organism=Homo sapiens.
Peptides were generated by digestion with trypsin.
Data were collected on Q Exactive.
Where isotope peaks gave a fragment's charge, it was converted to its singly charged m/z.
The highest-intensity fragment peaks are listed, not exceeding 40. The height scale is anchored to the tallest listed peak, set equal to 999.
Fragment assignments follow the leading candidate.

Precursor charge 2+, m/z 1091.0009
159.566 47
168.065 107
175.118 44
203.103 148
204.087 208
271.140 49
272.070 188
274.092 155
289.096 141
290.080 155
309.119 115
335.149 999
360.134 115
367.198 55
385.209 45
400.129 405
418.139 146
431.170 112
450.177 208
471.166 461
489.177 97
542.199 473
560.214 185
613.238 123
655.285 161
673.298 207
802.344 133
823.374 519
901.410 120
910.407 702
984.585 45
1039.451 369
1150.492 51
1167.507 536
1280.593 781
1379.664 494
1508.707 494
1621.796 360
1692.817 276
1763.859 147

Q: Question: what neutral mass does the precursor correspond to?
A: 2179.987 Da, obtained as 2 × (m/z − 1.00728).

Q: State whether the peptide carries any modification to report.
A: Yes, as follows: carbamidomethylation on C2 and carbamidomethylation on C17.

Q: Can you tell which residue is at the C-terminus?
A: R, that is, arginine.

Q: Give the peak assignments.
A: y1 +R (175.118), y2 +C(cam) (335.149), y3 +D (450.177), y4 +Y (613.238), y6 +PL (823.374), y7 +S (910.407), y8 +E (1039.451), y9 +Q (1167.507), y10 +L (1280.593), y11 +V (1379.664), y12 +E (1508.707), y13 +L (1621.796), y14 +A (1692.817), y15 +A (1763.859), b2 +EC(cam) (290.080), b3 +Q (418.139), b4 +A (489.177), b5 +A (560.214), b6 +L (673.298), b7 +E (802.344), b8 +V (901.410), y9-NH3 (1150.492), b2-H2O (272.070), b3-H2O (400.129), b4-H2O (471.166), b5-H2O (542.199), b6-H2O (655.285), internal QAA (271.140), internal C(cam)Q (289.096), internal C(cam)QA (360.134), internal AALE (385.209), internal C(cam)QAA (431.170)

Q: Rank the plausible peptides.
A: EC(cam)QAALEVLQESPLYDC(cam)R
P(correct): 0.99

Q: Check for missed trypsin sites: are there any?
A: There are none.

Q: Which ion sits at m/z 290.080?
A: m/z 290.080 is b2: the first 2 residues (EC), charge 1+.